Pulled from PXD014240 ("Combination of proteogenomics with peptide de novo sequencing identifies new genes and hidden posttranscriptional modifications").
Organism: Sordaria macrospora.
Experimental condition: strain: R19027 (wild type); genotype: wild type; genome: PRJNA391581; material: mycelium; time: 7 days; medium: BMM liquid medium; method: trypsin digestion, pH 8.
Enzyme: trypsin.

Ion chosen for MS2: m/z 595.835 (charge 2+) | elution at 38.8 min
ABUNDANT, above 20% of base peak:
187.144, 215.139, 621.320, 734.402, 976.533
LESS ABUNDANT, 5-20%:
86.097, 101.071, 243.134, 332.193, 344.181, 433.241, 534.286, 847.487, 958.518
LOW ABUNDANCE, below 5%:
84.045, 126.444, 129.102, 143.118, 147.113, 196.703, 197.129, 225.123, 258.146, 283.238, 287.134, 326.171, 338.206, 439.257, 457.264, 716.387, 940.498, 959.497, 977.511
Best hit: TIELLSTTGQK (0.99)
Calculated mass: 1189.6554 Da; Cleavages seen: 8 of 10; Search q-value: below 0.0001; Source protein: COP9 signalosome complex subunit 5 (SMACR_01901, A0A8S8ZX12); Location: 271-281; Protein's organism: Sordaria macrospora; Observed mass: 1189.655 Da; Order taken from the database: T1-I2, G9-Q10
Marked peaks:
| m/z | ion |
|---|---|
| 147.113 | y1 |
| 332.193 | y3 |
| 433.241 | y4 |
| 534.286 | y5 |
| 621.320 | y6 |
| 734.402 | y7 |
| 847.487 | y8 |
| 976.533 | y9 |
| 215.139 | b2 |
| 344.181 | b3 |
| 457.264 | b4 |
| 129.102 | y1-18 |
| 258.146 | y2-17 |
| 716.387 | y7-18 |
| 958.518 | y9-18 |
| 959.497 | y9-17 |
| 197.129 | b2-18 |
| 326.171 | b3-18 |
| 439.257 | b4-18 |
| 187.144 | a2 |
| 225.123 | internal IE-18 |
| 243.134 | internal IE |
| 287.134 | internal TGQ |
| 84.045 | imm(E-18) |
| 86.097 | imm(L/I) |
| 101.071 | imm(Q) |